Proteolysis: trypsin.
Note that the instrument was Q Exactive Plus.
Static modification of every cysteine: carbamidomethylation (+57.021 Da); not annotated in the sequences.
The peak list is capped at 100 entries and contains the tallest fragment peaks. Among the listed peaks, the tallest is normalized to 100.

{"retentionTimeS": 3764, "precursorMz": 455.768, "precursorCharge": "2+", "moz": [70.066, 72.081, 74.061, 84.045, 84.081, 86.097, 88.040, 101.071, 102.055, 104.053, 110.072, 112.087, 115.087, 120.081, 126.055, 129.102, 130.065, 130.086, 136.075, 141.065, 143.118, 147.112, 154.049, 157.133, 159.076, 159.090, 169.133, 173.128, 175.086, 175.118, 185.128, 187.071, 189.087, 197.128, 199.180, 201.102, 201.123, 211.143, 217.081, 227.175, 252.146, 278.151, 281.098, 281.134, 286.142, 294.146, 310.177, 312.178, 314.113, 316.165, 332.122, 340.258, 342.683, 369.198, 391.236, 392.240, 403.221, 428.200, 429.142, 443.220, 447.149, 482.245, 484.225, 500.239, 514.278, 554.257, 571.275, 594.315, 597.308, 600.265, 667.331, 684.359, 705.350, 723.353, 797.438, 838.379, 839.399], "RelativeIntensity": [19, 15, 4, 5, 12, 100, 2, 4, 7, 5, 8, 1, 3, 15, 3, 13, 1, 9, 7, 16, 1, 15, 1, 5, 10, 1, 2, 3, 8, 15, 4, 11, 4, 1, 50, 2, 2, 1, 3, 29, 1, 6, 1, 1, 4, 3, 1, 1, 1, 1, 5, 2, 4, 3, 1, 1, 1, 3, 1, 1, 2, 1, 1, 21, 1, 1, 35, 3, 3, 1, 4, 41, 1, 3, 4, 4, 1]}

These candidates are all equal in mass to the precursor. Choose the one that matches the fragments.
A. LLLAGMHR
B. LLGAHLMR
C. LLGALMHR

LLLAGMHR, option A. Count of matched b and y ions: 11 for A, 5 for B and 7 for C.

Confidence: near certain, 99%
Fragment annotation: 175.118 y1; 312.178 y2; 443.220 y3; 500.239 y4; 571.275 y5; 286.142 y5^2; 684.359 y6; 342.683 y6^2; 797.438 y7; 227.175 b2; 340.258 b3; 667.331 y6-17; 199.180 a2; 157.133 internal LA-28; 185.128 internal LA; 86.097 imm. L/I; 104.053 imm. M; 110.072 imm. H; 112.087 imm. R-17